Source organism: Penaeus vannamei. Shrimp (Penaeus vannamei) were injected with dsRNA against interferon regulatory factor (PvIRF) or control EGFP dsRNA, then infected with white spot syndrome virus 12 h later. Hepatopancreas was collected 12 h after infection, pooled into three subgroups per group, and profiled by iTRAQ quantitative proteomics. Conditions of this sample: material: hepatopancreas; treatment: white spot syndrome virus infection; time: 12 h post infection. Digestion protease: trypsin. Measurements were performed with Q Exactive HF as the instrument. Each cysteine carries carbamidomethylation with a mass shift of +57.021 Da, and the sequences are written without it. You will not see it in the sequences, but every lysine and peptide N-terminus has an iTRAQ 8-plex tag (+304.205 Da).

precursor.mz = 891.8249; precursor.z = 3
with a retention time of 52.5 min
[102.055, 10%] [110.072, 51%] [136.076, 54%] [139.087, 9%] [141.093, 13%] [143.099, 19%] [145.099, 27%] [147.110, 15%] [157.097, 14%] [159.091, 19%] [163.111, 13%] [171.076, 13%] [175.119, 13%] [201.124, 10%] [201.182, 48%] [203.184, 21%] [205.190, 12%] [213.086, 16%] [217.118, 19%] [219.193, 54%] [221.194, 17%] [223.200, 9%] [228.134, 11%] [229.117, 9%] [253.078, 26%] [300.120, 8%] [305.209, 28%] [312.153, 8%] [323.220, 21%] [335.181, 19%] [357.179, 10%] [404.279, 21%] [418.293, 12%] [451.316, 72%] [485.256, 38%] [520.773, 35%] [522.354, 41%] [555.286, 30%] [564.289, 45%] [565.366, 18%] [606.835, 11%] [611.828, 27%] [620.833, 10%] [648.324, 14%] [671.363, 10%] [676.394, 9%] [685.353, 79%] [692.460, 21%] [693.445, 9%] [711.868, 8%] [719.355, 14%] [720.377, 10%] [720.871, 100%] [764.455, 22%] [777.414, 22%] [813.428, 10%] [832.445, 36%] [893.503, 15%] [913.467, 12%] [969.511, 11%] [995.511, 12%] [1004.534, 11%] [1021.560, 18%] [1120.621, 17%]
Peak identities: y_1 at 451.316 | y_2 at 565.366 | y_4 at 764.455 | y_5 at 893.503 | y_6 at 1021.560 | y_7 at 1120.621 | b_3 at 648.324 | b_4 at 719.355 | b_5 at 832.445 | b_6 at 969.511 | b_6++ at 485.256 | b_7++ at 520.773 | b_8++ at 564.289 | b_9++ at 620.833 | b_10++ at 685.353 | b_11++ at 720.871 | b_12++ at 777.414 | y_3-NH3 at 676.394 | y_6-NH3 at 1004.534 | b_8-H2O++ at 555.286 | b_9-H2O++ at 611.828 | b_11-H2O++ at 711.868 | internal-SL at 201.124 | internal-VQ at 228.134 | internal-VQE at 357.179 | immonium E at 102.055 | immonium H at 110.072
Proposed peptide: NNDALHASLEALVQEAQNK 0.90
Chemical formula: C100[13C]14H189N33[15N]2O38
Mass error: +6.9 ppm
Cleavages seen: 15 of 18
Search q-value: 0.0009